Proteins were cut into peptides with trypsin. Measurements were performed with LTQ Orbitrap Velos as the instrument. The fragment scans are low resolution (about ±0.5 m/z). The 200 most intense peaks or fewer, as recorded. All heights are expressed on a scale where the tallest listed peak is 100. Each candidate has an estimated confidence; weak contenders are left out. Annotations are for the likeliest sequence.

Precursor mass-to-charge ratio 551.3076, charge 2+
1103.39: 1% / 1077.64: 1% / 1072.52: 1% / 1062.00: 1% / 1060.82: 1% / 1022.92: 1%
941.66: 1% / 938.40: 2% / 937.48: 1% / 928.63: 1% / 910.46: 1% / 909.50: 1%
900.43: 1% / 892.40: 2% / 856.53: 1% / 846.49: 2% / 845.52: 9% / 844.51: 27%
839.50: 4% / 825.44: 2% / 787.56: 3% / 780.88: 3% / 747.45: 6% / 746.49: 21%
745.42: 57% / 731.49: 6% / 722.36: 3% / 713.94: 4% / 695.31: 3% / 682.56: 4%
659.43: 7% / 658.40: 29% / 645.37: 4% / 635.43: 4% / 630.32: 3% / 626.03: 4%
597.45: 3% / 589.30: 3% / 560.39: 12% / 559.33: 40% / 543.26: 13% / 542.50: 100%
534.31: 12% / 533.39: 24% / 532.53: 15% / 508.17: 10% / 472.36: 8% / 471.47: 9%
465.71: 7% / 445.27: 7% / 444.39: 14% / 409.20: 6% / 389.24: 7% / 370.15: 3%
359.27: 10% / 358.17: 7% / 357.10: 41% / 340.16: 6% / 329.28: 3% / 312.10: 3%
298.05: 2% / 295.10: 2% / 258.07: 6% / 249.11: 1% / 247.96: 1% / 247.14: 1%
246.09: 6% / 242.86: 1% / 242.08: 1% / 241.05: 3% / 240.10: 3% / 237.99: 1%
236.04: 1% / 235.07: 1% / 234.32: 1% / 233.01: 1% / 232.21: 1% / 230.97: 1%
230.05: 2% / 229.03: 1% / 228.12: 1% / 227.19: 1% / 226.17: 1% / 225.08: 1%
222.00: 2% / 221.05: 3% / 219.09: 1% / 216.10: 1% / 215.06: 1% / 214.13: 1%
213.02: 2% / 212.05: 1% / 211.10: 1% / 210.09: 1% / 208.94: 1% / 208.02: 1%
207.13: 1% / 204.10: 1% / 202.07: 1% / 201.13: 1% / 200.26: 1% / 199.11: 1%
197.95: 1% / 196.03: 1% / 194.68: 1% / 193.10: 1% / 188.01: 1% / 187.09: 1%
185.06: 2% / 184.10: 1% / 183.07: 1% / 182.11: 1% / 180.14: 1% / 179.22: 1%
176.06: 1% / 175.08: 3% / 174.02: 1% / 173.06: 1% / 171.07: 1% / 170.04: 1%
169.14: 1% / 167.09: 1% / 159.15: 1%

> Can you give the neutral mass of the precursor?
The m/z less the proton mass (1.00728), all multiplied by 2, is 1100.601 Da.

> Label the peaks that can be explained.
mz,ion
542.50,p-H2O++
745.42,y7+
357.10,b3+
559.33,y5+
658.40,y6+
844.51,y8+
746.49,y7+ 13C
560.39,y5+ 13C
359.27,y3+
845.52,y8+ 13C
471.47,y9++
358.17,b3+ 13C
659.43,y6+ 13C
340.16,b3-NH3+
258.07,b2+
246.09,y2+
240.10,b2-H2O+
175.08,y1+
630.32,b6+
329.28,a3+
230.05,a2+

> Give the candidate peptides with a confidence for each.
C[+57.0215]PVSVSLIAR (confident, 99%)

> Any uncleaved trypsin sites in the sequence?
There are none.

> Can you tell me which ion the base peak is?
m/z 542.50 represents p-H2O++, namely the whole peptide after loss of water.

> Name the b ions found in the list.
b2, b3 and b6.